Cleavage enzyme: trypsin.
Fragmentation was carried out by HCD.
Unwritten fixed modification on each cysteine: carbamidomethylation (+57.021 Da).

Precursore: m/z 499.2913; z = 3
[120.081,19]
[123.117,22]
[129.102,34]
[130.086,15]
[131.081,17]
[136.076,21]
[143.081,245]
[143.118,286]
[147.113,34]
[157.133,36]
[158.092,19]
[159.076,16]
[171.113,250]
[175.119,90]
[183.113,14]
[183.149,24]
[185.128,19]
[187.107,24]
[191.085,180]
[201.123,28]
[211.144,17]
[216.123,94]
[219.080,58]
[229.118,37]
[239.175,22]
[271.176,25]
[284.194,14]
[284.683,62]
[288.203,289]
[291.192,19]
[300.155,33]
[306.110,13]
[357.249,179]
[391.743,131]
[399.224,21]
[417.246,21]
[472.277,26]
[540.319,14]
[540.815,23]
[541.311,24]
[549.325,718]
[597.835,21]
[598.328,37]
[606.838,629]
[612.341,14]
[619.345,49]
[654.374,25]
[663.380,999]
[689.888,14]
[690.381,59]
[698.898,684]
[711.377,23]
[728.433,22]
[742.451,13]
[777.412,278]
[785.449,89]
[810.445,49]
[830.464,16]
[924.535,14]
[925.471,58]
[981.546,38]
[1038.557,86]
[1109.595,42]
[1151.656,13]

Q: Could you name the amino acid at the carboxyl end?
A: Arginine [R].

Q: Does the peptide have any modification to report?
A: No modification to report.

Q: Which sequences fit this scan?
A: VALDVGRGPTLELR
Chance of being right: 99%

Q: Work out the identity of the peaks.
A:
mz,ion
175.12,y1
288.20,y2
417.25,y3
728.43,y6
785.45,y7
549.33,y10²⁺
606.84,y11²⁺
663.38,y12²⁺
698.90,y13²⁺
171.11,b2
284.19,b3
399.22,b4
540.32,b11²⁺
158.09,y1-NH3
271.18,y2-NH3
981.55,y9-NH3
540.82,y10-NH3²⁺
597.84,y11-H2O²⁺
598.33,y11-NH3²⁺
654.37,y12-H2O²⁺
689.89,y13-H2O²⁺
690.38,y13-NH3²⁺
143.12,a2
157.13,internal AL-CO
185.13,internal AL
201.12,internal LD-CO
229.12,internal LD
300.16,internal ALD